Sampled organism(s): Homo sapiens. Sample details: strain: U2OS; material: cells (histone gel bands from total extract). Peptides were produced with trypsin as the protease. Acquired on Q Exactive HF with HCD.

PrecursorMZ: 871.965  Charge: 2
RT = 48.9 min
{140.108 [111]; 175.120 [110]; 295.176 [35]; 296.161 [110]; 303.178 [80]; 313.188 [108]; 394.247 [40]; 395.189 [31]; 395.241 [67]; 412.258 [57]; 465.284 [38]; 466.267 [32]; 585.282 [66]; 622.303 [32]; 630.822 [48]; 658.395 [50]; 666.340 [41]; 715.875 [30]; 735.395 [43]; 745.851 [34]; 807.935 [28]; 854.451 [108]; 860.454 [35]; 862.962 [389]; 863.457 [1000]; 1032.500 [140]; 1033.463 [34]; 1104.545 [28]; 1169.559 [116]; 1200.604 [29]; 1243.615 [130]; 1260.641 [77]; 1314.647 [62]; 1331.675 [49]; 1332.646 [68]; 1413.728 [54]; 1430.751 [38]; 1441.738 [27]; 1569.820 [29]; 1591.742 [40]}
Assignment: QK(prop)VAPLGEEFREGAR
Conf.: fairly confident, 90%
Formula: C76H123N23O24
Bonds covered: 7 of 14
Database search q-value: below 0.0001
Protein match: Apolipoprotein A-I (APOA1, P15497)
Taxon: Bos taurus
Observed mass: 1741.915 Da
Order taken from the database: P5-E9, F10-E12, G13-A14
Peak identities:
863.457: prec-NH3^2+
862.962: prec-H2O^2+
1032.500: y9-H2O
1243.615: y11-NH3
296.161: b2-NH3
175.120: y1
313.188: b2
303.178: y3
1260.641: y11
1314.647: y12-NH3
412.258: b3
1413.728: y13-NH3
1331.675: y12
630.822: y11^2+
735.395: y6
666.340: y12^2+
394.247: b3-H2O
1430.751: y13
465.284: b4-H2O
295.176: b2-H2O
1033.463: y9-NH3
466.267: b4-NH3
622.303: y11-NH3^2+
715.875: y13^2+
807.935: y14^2+